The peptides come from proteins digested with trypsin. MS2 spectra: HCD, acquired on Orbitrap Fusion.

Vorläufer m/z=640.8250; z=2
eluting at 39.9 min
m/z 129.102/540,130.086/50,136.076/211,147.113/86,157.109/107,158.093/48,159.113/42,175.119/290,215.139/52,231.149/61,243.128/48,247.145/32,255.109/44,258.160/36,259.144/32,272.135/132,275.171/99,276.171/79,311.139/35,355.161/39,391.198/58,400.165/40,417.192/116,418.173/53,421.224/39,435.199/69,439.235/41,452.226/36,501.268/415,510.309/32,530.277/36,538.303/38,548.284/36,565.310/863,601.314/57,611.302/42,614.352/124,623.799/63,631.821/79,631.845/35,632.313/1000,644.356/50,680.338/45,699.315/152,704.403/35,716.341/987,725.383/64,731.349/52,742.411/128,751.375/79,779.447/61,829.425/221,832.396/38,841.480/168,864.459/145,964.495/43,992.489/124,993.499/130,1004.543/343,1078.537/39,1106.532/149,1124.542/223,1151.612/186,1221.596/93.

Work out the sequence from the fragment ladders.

The precursor at m/z 640.8250 with charge 2+ has a neutral mass of 1279.635 Da.

Beginning at water plus a proton (19.018), read the y ions from the C-terminus:
y1 175.119: +156.101 = R
y3 452.226: +277.107 = maybe N + Y; order not shown
y4 565.310: +113.084 = L/I
y5 680.338: +115.028 = D
y6 751.375: +71.037 = A
y7 864.459: +113.084 = L/I
y8 993.499: +129.040 = E
y9 1124.542: +131.043 = M
Last y ion to MH+: 156.10 = R

b ions read from the N-terminal end; the starting point is a proton (1.007):
b? 417.192: +416.185 = a stretch that the mass alone does not identify
b? 530.277: +113.085 = L/I
b? 601.314: +71.037 = A
b? 716.341: +115.027 = D
b? 829.425: +113.084 = L/I
b? 992.489: +163.064 = Y
b? 1106.532: +114.043 = N
From the final b ion to the whole peptide (MH+ minus water): 156.10 = R

The peptide comes out as RMEIADIYNR, calculated mass 1279.634 Da. Caveat: nothing in these steps tells L from I.

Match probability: 99%
Identified fragments:
* 632.31 = prec-NH3 2+
* 716.34 = b_6
* 565.31 = y_4
* 175.12 = y_1
* 1124.54 = y_9
* 829.43 = b_7
* 136.08 = imm. Y
* 699.32 = b_6-NH3
* 1106.53 = b_9
* 864.46 = y_7
* 272.14 = y_2-NH3
* 993.50 = y_8
* 992.49 = b_8
* 417.19 = b_3
* 157.11 = y_1-H2O
* 631.82 = prec-H2O 2+
* 751.38 = y_6
* 435.20 = y_3-NH3
* 391.20 = internal IYN
* 601.31 = b_5
* 158.09 = y_1-NH3
* 680.34 = y_5
* 964.50 = a_8
* 400.17 = b_3-NH3
* 1078.54 = a_9
* 530.28 = b_4
* 452.23 = y_3
* 548.28 = y_4-NH3